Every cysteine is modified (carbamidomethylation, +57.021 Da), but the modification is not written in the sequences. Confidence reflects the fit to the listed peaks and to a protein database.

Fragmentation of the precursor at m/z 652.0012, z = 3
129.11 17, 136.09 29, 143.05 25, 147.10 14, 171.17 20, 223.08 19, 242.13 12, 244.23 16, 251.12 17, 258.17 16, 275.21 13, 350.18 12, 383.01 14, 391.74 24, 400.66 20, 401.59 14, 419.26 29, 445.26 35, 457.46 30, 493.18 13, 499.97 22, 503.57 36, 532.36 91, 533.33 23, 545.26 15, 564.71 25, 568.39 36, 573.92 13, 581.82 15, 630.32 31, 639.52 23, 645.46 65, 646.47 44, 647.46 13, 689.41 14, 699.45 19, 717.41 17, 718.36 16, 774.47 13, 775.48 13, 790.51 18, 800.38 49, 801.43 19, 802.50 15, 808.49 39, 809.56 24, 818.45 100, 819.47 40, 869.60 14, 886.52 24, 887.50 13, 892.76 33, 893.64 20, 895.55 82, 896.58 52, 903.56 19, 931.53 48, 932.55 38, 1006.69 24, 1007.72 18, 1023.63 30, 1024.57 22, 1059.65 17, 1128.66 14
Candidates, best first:
- ERQSESTLQSYISGLQK, 0.99
Modifications: none
Chemical formula: C82H136N24O31
Precursor error: +0.7 ppm
Explained intensity: 55%
Bond coverage: 12 of 16
Protein: Uncharacterized protein (TGME49_244470, S8GFE9)
Position in protein: 1435-1451
Species: Toxoplasma gondii
Measured neutral mass: 1952.982 Da
Residues whose order the peaks leave open: E1-S4, G14-L15
Fragment ions:
y1 +K: 147.10
y2 +Q: 275.21
y4 +GL: 445.26
y5 +S: 532.36
y6 +I: 645.46
y7 +Y: 808.49
y8 +S: 895.55
y9 +Q: 1023.63
b4^2: 251.12
b5 +E: 630.32
b6 +S: 717.41
b7 +T: 818.45
b8 +L: 931.53
b9 +Q: 1059.65
b10^2 +S: 573.92
b6-H2O: 699.45
b7-H2O: 800.38
b8-H2O^2: 457.46
a6: 689.41
a2 or y2-NH3: 258.17
Y immonium: 136.09
y5 iso1: 533.33
y7 iso1: 809.56
b7 iso1: 819.47
y8 iso1: 896.58
y9 iso1: 1024.57

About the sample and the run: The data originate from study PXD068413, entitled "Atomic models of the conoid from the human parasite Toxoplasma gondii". Biological source: Toxoplasma gondii. Proteolysis was carried out with trypsin. The instrument was Orbitrap Eclipse. Fragment masses are of low resolution, good to about 0.5 m/z.